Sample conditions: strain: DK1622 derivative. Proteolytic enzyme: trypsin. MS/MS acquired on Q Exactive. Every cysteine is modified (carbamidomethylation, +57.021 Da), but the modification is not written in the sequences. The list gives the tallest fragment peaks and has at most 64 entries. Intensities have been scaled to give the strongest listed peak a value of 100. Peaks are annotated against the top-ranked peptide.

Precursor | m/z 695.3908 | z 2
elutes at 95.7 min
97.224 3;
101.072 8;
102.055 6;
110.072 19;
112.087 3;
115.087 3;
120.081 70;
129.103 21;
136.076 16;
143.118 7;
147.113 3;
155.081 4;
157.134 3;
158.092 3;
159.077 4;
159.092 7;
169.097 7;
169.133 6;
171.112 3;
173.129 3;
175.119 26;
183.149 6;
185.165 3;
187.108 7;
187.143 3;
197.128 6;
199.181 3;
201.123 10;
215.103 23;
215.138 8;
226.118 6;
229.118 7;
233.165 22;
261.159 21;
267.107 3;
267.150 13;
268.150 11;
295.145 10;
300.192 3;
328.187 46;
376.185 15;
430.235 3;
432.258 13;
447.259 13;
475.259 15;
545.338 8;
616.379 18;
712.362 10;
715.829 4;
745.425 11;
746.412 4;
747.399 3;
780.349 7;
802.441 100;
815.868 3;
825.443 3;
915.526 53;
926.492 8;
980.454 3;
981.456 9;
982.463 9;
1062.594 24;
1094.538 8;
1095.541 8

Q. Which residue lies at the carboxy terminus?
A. The residue is arginine (R).

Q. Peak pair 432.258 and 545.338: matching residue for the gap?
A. The gap comes to 113.080. The residue that fits is leucine or isoleucine (L/I), residue mass 113.084.

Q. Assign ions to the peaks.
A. 102.055 -> E immonium, 112.087 -> R-NH3 immonium, 120.081 -> F immonium, 143.118 -> int. IG-CO, 158.092 -> y1-NH3, 171.112 -> int. IG, 173.129 -> int. LS-CO, 175.119 -> y1, 187.108 -> a2, 201.123 -> int. LS, 215.103 -> b2, 229.118 -> int. DL, 233.165 -> int. LF-CO, 261.159 -> int. LF, 300.192 -> a3, 328.187 -> b3, 376.185 -> int. DLF, 432.258 -> y4, 447.259 -> a4, 475.259 -> b4, 545.338 -> y5, 616.379 -> y6, 745.425 -> y7, 802.441 -> y8, 915.526 -> y9, 1062.594 -> y10

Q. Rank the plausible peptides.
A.
- VDLFIGEALGLSR - 0.99